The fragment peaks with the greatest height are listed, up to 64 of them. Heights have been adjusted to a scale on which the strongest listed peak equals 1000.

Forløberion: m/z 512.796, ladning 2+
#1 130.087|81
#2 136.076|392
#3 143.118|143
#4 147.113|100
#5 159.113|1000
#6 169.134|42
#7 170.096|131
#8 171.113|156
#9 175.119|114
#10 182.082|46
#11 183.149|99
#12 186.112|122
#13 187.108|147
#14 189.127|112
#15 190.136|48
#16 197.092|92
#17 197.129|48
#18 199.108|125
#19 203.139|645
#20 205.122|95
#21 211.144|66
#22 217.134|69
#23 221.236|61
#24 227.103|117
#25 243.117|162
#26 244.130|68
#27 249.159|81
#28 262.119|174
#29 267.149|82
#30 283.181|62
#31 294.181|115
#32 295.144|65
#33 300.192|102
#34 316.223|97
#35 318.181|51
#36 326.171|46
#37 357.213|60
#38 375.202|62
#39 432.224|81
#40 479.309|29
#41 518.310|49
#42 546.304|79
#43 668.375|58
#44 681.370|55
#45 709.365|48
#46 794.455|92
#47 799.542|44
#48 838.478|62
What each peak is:
  147.113 y1
  294.181 y2
  668.375 y5
  838.478 y7
  187.108 b2
  244.130 b3
  357.213 b4
  130.087 y1-NH3
  159.113 a2
  318.181 int(GIF)
  375.202 int(IFN)
  432.224 int(GIFN)
Likeliest peptide: SVGIFNIFK (prob. 0.98)
Mods: none; Chemical formula: C50H77N11O12; Explained intensity: 32%; Backbone bonds with an ion: 5 of 8; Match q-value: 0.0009; Source protein: Maestro heat like repeat family member 1 (MROH1, A0A9L0QY36); Position in protein: 717-725; Protein's organism: Equus caballus; Residues the ladder does not order: S1-V2, F5-I7

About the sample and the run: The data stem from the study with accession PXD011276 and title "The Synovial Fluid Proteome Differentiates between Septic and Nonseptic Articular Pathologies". The sample was taken from Equus caballus. The study profiles the equine synovial fluid proteome to find protein markers that separate septic from non-septic joint disease, and osteoarthritis from osteochondrosis. Synovial fluid from clinically diagnosed horses and from healthy abattoir joints was compared by label-free quantitative proteomics. The runs here cover the healthy, osteoarthritis and osteochondrosis groups. Conditions of this sample: material: synovial fluid; health: healthy; collection: post mortem, abattoir; extract: ProteoMiner low-abundance protein enrichment, on-bead tryptic digest. Digestion: trypsin. Which instrument? Q Exactive.